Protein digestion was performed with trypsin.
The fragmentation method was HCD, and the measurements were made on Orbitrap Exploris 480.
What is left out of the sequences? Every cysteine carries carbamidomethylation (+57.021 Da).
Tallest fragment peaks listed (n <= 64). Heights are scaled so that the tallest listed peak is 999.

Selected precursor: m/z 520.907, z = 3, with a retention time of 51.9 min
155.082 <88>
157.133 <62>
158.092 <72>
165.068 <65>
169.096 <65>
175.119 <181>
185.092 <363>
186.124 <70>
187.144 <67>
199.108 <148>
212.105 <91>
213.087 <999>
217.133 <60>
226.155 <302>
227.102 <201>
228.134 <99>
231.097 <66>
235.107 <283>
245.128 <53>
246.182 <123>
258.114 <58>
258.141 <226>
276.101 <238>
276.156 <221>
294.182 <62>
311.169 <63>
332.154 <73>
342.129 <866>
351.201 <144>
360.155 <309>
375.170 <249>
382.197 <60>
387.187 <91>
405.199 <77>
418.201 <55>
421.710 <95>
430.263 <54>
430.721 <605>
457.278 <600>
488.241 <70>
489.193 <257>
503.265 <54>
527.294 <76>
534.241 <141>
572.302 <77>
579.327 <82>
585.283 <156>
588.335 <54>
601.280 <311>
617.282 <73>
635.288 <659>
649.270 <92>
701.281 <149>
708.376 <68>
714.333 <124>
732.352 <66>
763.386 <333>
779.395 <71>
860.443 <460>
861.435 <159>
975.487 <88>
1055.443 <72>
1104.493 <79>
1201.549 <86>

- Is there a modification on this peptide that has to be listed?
  No, none.

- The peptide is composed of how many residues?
  13 residues long.

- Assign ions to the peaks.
  a2 at 185.092, internal PE-CO at 199.108, b2 at 213.087, internal FP-CO at 217.133, internal PK at 226.155, internal PE at 227.102, internal TE at 231.097, internal FP at 245.128, y2-H2O at 258.141, y2 at 276.156, a3 at 332.154, internal PED at 342.129, b3 at 360.155, y6 2+ at 382.197, y3-H2O at 387.187, y3 at 405.199, y7-H2O 2+ at 421.710, y7 2+ at 430.721, y8 2+ at 488.241, y4 at 534.241, y10 2+ at 601.280, y5-H2O at 617.282, y5 at 635.288, b6 at 701.281, internal PKTEEE at 714.333, y6 at 763.386, y7 at 860.443, y9 at 1104.493, y10 at 1201.549

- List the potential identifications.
  PDFPEDPKTEEEK, 99%